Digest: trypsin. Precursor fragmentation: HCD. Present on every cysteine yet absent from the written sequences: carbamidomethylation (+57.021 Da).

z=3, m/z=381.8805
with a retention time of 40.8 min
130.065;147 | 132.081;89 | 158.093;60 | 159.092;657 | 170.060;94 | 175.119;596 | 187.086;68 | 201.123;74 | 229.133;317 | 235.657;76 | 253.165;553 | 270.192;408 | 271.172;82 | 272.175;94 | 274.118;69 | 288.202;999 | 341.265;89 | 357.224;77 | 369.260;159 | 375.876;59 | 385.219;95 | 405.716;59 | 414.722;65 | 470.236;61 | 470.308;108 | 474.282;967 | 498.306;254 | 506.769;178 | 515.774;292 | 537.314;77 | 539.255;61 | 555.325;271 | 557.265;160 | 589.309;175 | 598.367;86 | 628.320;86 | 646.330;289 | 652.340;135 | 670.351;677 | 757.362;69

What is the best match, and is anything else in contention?
IRVQ(deam)GDWIR - confident

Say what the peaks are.
158.093: y1-NH3
159.092: immonium W
175.119: y1
229.133: y3-NH3++
253.165: b2-NH3
270.192: b2
288.202: y2
341.265: a3
369.260: b3
375.876: parent-H2O+++
385.219: RVQ(deam) internal
470.308: a4
474.282: y3
498.306: b4
506.769: y8-H2O++
515.774: y8++
537.314: b5-H2O
555.325: b5
589.309: y4
628.320: y5-H2O
646.330: y5
652.340: b6-H2O
670.351: b6
757.362: y6-H2O

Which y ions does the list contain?
y1, y2, y3, y4, y5 and y8.

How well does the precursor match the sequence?
The m/z should be 381.8805 in theory, so the error is 0.0 ppm.

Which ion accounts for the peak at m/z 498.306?
m/z 498.306 is b4: the first 4 residues (IRVQ), charge 1+.